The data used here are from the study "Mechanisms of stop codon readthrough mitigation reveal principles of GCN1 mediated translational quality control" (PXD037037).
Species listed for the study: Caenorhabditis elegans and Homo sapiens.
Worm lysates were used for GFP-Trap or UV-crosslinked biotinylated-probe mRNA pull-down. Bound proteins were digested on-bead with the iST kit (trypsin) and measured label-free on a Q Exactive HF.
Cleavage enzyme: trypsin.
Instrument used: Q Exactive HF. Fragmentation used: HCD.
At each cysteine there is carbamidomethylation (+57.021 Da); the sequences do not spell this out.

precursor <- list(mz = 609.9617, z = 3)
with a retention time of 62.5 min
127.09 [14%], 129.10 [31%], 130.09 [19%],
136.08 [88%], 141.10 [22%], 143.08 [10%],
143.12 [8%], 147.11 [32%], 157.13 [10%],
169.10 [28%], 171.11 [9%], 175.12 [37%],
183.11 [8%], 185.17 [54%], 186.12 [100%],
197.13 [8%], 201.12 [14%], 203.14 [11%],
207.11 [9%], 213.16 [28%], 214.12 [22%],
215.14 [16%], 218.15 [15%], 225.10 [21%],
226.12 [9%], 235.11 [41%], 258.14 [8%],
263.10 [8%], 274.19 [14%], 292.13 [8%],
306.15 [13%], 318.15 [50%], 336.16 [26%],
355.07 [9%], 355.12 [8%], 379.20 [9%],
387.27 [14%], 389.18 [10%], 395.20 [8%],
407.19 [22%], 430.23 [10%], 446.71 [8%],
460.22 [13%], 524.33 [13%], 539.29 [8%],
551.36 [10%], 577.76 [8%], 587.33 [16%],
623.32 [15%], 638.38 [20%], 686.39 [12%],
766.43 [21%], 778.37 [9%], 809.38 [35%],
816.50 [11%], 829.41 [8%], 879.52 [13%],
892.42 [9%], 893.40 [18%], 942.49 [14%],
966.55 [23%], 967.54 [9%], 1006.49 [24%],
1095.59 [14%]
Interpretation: NVEENM(ox)ESLQNHLVR (firm)
Modifications: oxidation on M6; Elemental formula: C74H122N24O28S; Calculated monoisotopic mass: 1826.8581 Da; Explained intensity: 25%; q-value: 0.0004; Organism: Caenorhabditis elegans; Order taken from the database: N1-V2, E3-M6
Ions assigned:
a2 186.12
y1 175.12
y8 966.55
b2 214.12
y6 766.43
y5 638.38
y9 1095.59
y3 387.27
y2 274.19
y4 524.33
y7 879.52
y9-H2O^2+ 539.29